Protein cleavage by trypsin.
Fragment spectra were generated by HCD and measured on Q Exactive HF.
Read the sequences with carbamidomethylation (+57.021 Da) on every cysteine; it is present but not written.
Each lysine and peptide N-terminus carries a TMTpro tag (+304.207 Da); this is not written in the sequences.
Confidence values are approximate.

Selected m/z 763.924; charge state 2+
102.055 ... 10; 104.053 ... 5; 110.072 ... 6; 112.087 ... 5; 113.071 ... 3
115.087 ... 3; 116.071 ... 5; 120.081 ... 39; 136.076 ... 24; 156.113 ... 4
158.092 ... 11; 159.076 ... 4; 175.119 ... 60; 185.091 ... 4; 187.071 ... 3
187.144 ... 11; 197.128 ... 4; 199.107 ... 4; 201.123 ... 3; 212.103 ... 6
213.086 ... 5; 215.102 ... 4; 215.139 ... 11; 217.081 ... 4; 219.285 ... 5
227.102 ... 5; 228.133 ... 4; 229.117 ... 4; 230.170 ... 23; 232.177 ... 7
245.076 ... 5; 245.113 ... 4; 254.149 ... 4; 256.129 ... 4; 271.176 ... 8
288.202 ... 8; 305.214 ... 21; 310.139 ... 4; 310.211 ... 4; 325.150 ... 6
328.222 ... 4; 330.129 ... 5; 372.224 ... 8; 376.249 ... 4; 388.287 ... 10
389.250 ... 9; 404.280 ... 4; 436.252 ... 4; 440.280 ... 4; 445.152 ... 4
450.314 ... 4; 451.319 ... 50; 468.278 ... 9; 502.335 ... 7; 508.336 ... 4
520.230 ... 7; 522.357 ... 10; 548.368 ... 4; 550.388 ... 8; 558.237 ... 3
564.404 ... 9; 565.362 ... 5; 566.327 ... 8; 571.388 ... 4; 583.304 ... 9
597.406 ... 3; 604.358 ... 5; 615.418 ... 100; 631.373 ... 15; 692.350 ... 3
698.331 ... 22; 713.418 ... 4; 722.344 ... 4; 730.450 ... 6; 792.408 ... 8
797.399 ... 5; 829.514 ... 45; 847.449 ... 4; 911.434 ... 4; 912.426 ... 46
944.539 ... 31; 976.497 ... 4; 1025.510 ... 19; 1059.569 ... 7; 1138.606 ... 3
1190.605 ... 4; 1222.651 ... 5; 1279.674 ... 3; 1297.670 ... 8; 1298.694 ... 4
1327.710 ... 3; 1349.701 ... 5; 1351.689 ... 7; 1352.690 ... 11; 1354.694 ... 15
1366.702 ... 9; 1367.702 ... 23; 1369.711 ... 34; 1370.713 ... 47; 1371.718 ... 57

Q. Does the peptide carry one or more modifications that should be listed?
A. No, there is none to report.

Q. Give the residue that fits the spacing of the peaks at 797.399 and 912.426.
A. gap=115.027; residue=aspartate (D); residue mass=115.027

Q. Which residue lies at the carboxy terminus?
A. Arginine (R)

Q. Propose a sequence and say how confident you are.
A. YDDVDLITIR
Assignment confidence: 99%

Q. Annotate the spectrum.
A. 112.087: R-NH3 immonium, 136.076: Y immonium, 158.092: y1-NH3, 175.119: y1, 271.176: y2-NH3, 288.202: y2, 305.214: intact tag, 310.211: int(LIT-H2O), 328.222: int(LIT), 330.129: int(DDV), 372.224: y3-NH3, 389.250: y3, 440.280: a1, 468.278: b1, 502.335: y4, 583.304: b2, 597.406: y5-H2O, 615.418: y5, 698.331: b3, 713.418: y6-NH3, 730.450: y6, 797.399: b4, 829.514: y7, 912.426: b5, 944.539: y8, 1025.510: b6, 1059.569: y9

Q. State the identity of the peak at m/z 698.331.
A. The peak at m/z 698.331 comes from b3, that is, the first 3 residues (YDD), charge 1+.

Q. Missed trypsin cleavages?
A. The peptide contains none.

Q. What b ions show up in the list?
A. b1, b2, b3, b4, b5 and b6.